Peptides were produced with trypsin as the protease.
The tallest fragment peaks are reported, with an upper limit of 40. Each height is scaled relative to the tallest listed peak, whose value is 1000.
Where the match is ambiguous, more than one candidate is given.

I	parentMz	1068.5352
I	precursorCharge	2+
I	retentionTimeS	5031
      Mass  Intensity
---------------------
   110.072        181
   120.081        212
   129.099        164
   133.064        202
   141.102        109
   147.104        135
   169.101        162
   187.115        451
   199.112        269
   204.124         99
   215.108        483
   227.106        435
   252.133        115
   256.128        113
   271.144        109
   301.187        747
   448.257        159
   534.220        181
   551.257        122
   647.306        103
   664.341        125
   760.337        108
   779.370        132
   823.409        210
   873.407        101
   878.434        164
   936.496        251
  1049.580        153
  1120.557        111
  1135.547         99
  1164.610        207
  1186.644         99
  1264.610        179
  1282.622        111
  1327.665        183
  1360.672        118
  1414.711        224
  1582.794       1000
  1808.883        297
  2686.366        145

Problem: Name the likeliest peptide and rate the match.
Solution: DVIPEPASYDILNNFFPGK
Confidence: confident
Other contenders: none in contention

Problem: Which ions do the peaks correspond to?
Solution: [(301.187, "y3"), (448.257, "y4"), (823.409, "y7"), (936.496, "y8"), (1049.580, "y9"), (1164.610, "y10"), (1327.665, "y11"), (664.341, "y11++"), (1414.711, "y12"), (1582.794, "y14"), (1808.883, "y16"), (256.128, "PAS internal"), (534.220, "PASYD internal"), (647.306, "PASYDI internal"), (120.081, "Imm-F")]